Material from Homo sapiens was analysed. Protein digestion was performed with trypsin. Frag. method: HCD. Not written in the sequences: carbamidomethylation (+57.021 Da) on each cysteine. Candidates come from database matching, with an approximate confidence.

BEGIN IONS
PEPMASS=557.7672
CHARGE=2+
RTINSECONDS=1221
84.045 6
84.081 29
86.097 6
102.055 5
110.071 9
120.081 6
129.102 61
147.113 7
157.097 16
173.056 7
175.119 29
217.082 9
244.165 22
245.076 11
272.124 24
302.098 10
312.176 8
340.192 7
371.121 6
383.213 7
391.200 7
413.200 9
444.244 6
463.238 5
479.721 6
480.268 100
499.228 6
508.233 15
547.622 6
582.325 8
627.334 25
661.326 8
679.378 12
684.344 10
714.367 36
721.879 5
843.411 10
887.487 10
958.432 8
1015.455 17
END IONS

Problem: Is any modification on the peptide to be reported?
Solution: The answer is no.

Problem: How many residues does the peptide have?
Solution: 10 amino acid residues.

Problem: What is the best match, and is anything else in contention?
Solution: VGDESFPAHR
Probability correct: 0.99

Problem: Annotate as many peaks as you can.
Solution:
| m/z | ion |
|---|---|
| 84.045 | E-H2O immonium |
| 102.055 | E immonium |
| 110.071 | H immonium |
| 120.081 | F immonium |
| 129.102 | a2 |
| 157.097 | b2 |
| 173.056 | internal-GD |
| 175.119 | y1 |
| 217.082 | internal-ES |
| 245.076 | internal-DE |
| 272.124 | b3 |
| 302.098 | internal-GDE |
| 312.176 | y2 |
| 383.213 | y3 |
| 413.200 | y7-H2O++ |
| 463.238 | y4-NH3 |
| 479.721 | y8++ |
| 480.268 | y4 |
| 499.228 | y9-H2O++ |
| 508.233 | y9++ |
| 627.334 | y5 |
| 714.367 | y6 |
| 843.411 | y7 |
| 958.432 | y8 |
| 1015.455 | y9 |

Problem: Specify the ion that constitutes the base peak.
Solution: Identity of m/z 480.268: y4 - the last 4 residues (PAHR), charge 1+.

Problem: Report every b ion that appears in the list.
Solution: b2 and b3.

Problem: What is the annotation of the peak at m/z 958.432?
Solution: m/z 958.432 is labelled y8, which refers to the last 8 residues (DESFPAHR), charge 1+.

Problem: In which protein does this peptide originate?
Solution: POZ-, AT hook-, and zinc finger-containing protein 1 (PATZ1, Q9HBE1), residues 47 to 56.